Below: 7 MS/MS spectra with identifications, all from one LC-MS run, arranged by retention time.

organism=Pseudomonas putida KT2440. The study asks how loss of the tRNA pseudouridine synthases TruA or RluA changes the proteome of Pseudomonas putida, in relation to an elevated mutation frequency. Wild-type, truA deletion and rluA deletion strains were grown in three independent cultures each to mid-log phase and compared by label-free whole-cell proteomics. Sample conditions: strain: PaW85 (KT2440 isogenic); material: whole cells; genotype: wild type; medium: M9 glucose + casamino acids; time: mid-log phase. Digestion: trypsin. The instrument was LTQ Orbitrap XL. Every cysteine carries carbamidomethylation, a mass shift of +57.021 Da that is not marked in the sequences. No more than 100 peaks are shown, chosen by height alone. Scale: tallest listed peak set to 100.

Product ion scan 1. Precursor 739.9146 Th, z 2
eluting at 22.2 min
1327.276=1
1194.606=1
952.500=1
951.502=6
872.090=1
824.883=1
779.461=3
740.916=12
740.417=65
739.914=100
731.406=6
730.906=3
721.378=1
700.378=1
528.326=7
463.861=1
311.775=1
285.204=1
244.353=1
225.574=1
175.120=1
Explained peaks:
y1 +R: 175.120
y5: 528.326
y7 +GD: 700.378
b2 +KR: 285.204
b7: 779.461
b9 +GD: 951.502
precursor-H2O²⁺: 730.906
precursor-NH3²⁺: 731.406
precursor²⁺: 739.914
precursor²⁺ M+1: 740.417
precursor²⁺ M+2: 740.916
b9 M+1: 952.500
Call: KRPGKPDGDKPAGR, probability 90%
Error: +2.2 ppm; Matched intensity: 99%; Bond coverage: 4 of 13

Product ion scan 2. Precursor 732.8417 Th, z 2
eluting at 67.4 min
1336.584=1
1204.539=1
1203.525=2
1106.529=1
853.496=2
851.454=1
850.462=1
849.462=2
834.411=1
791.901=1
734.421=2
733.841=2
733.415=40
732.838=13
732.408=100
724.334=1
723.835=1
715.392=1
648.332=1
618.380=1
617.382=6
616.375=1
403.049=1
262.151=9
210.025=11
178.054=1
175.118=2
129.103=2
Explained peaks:
y1 +R: 175.118
y2 +S: 262.151
y6: 648.332
y7 +W: 834.411
y10 +GSQ: 1106.529
y12 +DD: 1336.584
b11: 1203.525
precursor-H2O²⁺: 723.835
precursor-NH3²⁺: 724.334
precursor²⁺: 732.838
b11 M+1: 1204.539
Call: KDDGSQWTVADSR, probability 99%
Error: +3.2 ppm; Matched intensity: 15%; Bond coverage: 6 of 12

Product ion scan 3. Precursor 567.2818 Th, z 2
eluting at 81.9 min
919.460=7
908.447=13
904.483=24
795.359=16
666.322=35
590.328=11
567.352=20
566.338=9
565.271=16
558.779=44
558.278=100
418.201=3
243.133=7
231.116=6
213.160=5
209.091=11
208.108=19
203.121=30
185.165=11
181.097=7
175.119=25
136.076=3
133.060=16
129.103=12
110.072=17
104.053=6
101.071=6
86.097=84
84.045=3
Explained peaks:
y1 +R: 175.119
y3 +NE: 418.201
y4 +F: 565.271
y5 +T: 666.322
y6 +E: 795.359
y7 +L: 908.447
b2-H2O: 208.108
b2-NH3: 209.091
a1: 101.071
precursor-H2O²⁺: 558.278
internal LE: 243.133
imm. E-H2O: 84.045
imm. L/I: 86.097
precursor-H2O²⁺ M+1: 558.779
Call: QPLETFNER, probability 99%
Error: -2.0 ppm; Matched intensity: 67%; Bond coverage: 6 of 8

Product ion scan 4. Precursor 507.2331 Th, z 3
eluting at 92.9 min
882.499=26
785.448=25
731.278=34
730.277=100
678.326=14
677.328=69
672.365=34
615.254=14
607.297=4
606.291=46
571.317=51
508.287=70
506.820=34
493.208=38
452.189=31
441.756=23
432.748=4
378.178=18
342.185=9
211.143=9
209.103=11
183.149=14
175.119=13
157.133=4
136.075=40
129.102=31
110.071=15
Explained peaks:
y3 +CAK: 378.178
y4 +D: 493.208
y5 +I: 606.291
y6 +A: 677.328
b2 +HA: 209.103
b5 +DAG: 452.189
b6 +Y: 615.254
b7 +D: 730.277
y1-H2O: 129.102
imm. H: 110.071
imm. Y: 136.075
y5 M+1: 607.297
y6 M+1: 678.326
b7 M+1: 731.278
Call: HADAGYDIAIDCAK, probability 99%
Error: +0.1 ppm; Matched intensity: 60%; Bond coverage: 8 of 13

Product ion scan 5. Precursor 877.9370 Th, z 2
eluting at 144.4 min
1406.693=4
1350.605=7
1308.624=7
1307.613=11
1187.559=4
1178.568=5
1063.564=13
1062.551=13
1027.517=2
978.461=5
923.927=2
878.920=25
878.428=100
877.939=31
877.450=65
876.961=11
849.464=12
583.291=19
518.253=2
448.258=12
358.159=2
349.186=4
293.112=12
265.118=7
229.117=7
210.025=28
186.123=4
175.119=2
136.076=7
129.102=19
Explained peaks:
y5: 518.253
y9: 978.461
y11 +SI: 1178.568
y12 +E: 1307.613
y13 +V: 1406.693
b3 +YGK: 349.186
b4 +V: 448.258
y1-H2O: 129.102
y2-H2O: 186.123
precursor²⁺: 877.939
imm. Y: 136.076
y12 M+1: 1308.624
Call: YGKVESITDLMANEGK, probability 90%
Error: +2.2 ppm; Matched intensity: 25%; Bond coverage: 5 of 15

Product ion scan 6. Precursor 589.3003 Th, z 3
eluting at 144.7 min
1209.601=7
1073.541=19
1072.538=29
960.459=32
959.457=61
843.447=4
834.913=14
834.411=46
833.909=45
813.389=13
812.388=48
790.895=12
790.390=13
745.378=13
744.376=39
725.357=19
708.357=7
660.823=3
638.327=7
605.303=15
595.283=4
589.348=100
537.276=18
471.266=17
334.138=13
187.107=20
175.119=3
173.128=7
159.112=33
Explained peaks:
y1 +R: 175.119
y4 +AQY: 537.276
y5 +T: 638.327
y6 +S: 725.357
y7 +S: 812.388
y8 +F: 959.457
y9 +L: 1072.538
y10 +H: 1209.601
y10²⁺: 605.303
y13²⁺ +LEQ: 790.390
y14²⁺ +S: 833.909
b2 +VS: 187.107
y11-NH3²⁺: 660.823
a2: 159.112
y13²⁺ M+1: 790.895
y7 M+1: 813.389
y14²⁺ M+1: 834.411
y14²⁺ M+2: 834.913
y8 M+1: 960.459
y9 M+1: 1073.541
Call: VSLEQHLFSSTAQYR, probability 99%
Error: -0.2 ppm; Matched intensity: 69%; Bond coverage: 10 of 14

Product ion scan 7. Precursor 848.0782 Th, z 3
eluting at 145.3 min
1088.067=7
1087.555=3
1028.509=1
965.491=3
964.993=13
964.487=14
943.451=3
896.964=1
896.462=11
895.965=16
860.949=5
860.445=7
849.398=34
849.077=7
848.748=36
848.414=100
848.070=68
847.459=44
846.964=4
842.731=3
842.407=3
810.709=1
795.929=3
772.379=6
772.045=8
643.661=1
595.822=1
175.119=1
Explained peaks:
y1 +R: 175.119
y11²⁺: 595.822
y15²⁺: 795.929
y16²⁺ +E: 860.445
y17²⁺ +A: 895.965
y18²⁺ +H: 964.487
y19²⁺ +Q: 1028.509
y21³⁺ +EE: 772.045
precursor-NH3³⁺: 842.407
y21³⁺ M+1: 772.379
y16²⁺ M+1: 860.949
y17²⁺ M+1: 896.462
y17²⁺ M+2: 896.964
y18²⁺ M+1: 964.993
y18²⁺ M+2: 965.491
Call: IDEEQHAESALEAGGYRFPAPVR, probability 90%
Error: -4.7 ppm; Matched intensity: 23%; Bond coverage: 8 of 22